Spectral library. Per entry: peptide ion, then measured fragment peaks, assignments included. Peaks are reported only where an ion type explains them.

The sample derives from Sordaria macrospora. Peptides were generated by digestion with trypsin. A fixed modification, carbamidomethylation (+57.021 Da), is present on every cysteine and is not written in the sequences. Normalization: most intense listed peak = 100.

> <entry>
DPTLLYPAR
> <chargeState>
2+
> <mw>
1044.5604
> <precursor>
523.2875
m/z|Relative [%]|Ion
74.061|12|imm(T)
86.097|12|imm(L/I)
136.076|2|imm(Y)
171.112|2|int PT-CO
175.119|11|y1
181.096|4|int PT-H2O
185.092|22|a2
187.144|10|int TL-CO
195.077|5|b2-H2O
197.128|4|int TL-H2O
199.108|4|int PT
213.087|14|b2
215.139|4|int TL
294.180|3|int PTL-H2O
296.124|42|b3-H2O
312.193|2|int PTL
314.134|30|b3
326.182|14|y3-NH3
343.208|28|y3
399.222|2|a4
409.206|13|b4-H2O
427.216|7|b4
489.244|4|y4-NH3
506.272|66|y4
540.301|5|b5
619.356|100|y5
732.440|44|y6
833.487|31|y7
Assignment confidence: near certain